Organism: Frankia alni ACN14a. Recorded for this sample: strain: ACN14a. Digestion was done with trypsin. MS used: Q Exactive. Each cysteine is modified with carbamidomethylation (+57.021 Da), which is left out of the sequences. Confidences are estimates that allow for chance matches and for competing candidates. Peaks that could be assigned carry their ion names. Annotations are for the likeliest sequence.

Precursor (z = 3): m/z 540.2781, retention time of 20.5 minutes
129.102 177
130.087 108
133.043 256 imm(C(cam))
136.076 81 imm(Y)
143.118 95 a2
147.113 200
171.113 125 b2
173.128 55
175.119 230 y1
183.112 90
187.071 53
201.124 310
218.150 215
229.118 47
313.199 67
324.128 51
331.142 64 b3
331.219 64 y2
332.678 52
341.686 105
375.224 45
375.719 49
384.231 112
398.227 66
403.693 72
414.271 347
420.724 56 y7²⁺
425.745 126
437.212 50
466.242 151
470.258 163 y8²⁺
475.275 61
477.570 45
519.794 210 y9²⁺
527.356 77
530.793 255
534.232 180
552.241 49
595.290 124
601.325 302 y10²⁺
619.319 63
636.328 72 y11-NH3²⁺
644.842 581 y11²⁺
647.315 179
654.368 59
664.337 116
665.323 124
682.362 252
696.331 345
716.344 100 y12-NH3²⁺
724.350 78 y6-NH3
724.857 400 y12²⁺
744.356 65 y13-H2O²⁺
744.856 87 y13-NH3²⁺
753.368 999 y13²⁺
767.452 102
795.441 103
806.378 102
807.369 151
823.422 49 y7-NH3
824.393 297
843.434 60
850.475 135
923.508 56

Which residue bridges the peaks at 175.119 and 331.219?
The gap equals 156.100 and corresponds to arginine (R), which has a residue mass of 156.101.

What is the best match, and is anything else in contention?
LGCSYVVVGHSERR [99%]

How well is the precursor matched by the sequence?
Taking 540.2755 as the calculated m/z, the error equals +4.9 ppm.